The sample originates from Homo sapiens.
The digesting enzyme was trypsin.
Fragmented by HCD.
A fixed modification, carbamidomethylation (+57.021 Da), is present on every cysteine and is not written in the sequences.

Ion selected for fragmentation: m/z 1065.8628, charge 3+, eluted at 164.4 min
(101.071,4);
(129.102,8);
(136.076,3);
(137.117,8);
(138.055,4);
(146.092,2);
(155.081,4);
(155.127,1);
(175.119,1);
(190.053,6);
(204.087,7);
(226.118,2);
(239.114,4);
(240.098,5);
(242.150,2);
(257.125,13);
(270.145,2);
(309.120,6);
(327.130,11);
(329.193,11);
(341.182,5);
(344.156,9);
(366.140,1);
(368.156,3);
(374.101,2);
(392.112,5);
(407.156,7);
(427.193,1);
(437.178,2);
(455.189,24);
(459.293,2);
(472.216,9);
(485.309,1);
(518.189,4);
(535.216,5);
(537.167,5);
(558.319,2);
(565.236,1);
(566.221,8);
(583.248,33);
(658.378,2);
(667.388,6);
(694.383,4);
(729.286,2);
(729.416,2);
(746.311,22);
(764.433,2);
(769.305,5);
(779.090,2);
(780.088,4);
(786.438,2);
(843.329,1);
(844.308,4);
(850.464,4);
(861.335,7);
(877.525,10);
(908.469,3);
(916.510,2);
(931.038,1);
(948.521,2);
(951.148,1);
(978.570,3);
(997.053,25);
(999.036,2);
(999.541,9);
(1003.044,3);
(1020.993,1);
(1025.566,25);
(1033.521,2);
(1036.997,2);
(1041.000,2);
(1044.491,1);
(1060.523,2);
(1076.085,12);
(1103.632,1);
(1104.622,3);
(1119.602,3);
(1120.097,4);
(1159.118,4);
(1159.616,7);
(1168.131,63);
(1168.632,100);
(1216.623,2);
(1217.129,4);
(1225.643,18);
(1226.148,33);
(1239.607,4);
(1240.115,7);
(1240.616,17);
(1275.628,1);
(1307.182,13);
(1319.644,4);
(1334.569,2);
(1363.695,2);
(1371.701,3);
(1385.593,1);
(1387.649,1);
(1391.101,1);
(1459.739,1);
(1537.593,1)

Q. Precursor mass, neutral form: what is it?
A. Multiplying (m/z − 1.00728) by 3 gives a neutral mass of 3194.567 Da.

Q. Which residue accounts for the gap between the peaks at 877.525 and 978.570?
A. The difference is 101.045, which corresponds to threonine (T), residue mass 101.048.

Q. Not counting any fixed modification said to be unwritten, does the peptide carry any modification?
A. Yes, it is modified: cyclisation to pyroglutamate on the N-terminus.

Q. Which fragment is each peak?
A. y1 at 175.119, y3 at 329.193, y6 at 667.388, y8 at 877.525, y9 at 978.570, y10++ at 558.319, y12++ at 658.378, y14++ at 729.416, y15++ at 786.438, y16++ at 850.464, y18++ at 948.521, y19++ at 997.053, y20++ at 1025.566, y21++ at 1076.085, y22++ at 1119.602, y23++ at 1168.131, y24++ at 1225.643, y25++ at 1307.182, b3 at 327.130, b4 at 455.189, b5 at 583.248, b6 at 746.311, b7 at 861.335, y23-H2O++ at 1159.118, y23-NH3++ at 1159.616, y24-NH3++ at 1217.129, b3-H2O at 309.120, b4-H2O at 437.178, b5-H2O at 565.236, b5-NH3 at 566.221, b6-NH3 at 729.286, b7-H2O at 843.329, b7-NH3 at 844.308, a4 at 427.193, int. GP at 155.081, int. PQ at 226.118, int. HT at 239.114, int. QL at 242.150, int. QQ at 257.125, int. SQQ at 344.156, int. QYD at 407.156, int. SQQQ at 472.216, int. QQYD at 535.216, Imm-Q at 101.071, Imm-Y at 136.076, y22++ 13C at 1120.097, y23++ 13C at 1168.632, y24++ 13C at 1226.148

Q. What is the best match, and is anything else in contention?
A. (pyro)-QSQQQYDPSTGPPVQNAASLHTPLPQLPGR (0.99)

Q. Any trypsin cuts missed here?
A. No missed cleavages.